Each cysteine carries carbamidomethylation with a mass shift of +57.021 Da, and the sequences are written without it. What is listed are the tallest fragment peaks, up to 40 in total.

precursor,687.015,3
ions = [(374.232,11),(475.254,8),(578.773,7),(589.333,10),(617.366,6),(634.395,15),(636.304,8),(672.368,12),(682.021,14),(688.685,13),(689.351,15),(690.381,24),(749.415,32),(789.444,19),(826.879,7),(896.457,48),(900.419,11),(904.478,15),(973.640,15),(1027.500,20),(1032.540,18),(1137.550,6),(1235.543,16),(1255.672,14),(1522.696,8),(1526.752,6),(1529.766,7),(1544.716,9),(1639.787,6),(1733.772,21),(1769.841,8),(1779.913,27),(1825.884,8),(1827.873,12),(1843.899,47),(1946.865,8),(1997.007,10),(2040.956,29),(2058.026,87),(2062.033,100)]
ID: SKPYLTVDQMM[Oxidation]DFINLK
Probability correct: 0.98
PTMs: oxidation on M11
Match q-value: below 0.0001
Organism: Mus musculus
Order not fixed by the main ion series: S1-K2, P3-L5, F13-N15, L16-K17
Peak annotations: int(PYLT) at 475.254 | b5 at 589.333 | y5-NH3 at 617.366 | y5 at 634.395 | b6-H2O at 672.368 | int(PYLTVD) at 689.351 | b6 at 690.381 | y6 at 749.415 | b7 at 789.444 | y7 at 896.457 | b15^2+ at 900.419 | b8 at 904.478 | y8 at 1027.500 | b9 at 1032.540 | y9-H2O at 1137.550 | y15-H2O at 1825.884 | y15 at 1843.899

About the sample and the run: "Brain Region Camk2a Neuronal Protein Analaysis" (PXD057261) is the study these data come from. The sample comes from Mus musculus. Protein digestion was performed with trypsin. The data come from timsTOF Pro.